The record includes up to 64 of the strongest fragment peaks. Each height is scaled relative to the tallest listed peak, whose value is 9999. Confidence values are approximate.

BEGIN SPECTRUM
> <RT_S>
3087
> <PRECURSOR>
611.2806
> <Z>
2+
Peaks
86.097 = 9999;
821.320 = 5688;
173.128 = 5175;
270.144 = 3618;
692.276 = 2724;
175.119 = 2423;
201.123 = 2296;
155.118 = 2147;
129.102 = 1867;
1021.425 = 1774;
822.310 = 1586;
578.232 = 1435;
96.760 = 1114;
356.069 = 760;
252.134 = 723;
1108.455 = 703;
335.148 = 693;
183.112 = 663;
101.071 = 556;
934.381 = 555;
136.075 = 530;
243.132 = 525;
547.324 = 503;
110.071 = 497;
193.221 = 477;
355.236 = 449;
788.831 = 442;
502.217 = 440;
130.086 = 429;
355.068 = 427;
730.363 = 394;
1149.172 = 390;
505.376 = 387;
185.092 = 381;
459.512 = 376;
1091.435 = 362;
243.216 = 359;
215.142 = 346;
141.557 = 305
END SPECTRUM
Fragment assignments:
* 175.12 = y1 +R
* 335.15 = y2 +C[Carbamidomethyl]
* 578.23 = y4 +NE
* 692.28 = y5 +N
* 821.32 = y6 +E
* 1021.43 = y8 +SI
* 1108.46 = y9 +S
* 201.12 = b2 +LS
* 502.22 = y8-H2O++
* 1091.44 = y9-NH3
* 183.11 = b2-H2O
* 270.14 = b3-H2O
* 173.13 = a2
* 243.13 = internal IE
* 86.10 = immonium L/I
Best hit: LSSIENNEC[Carbamidomethyl]R 99%
Modified residues: carbamidomethylation on C9
Elemental formula: C47H80N16O20S
Calculated mass: 1220.5456 Da
Precursor mass error: +0.9 ppm
Cleavages seen: 7 of 9
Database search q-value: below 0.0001
Neutral mass: 1220.547 Da
Residues whose order the peaks leave open: S3-I4, N7-E8

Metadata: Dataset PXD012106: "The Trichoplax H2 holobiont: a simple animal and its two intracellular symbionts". This one is from Trichoplax sp. H2. Experimental condition: material: whole animals. The digestion used trypsin. Spectra were acquired by HCD fragmentation; the instrument was Q Exactive.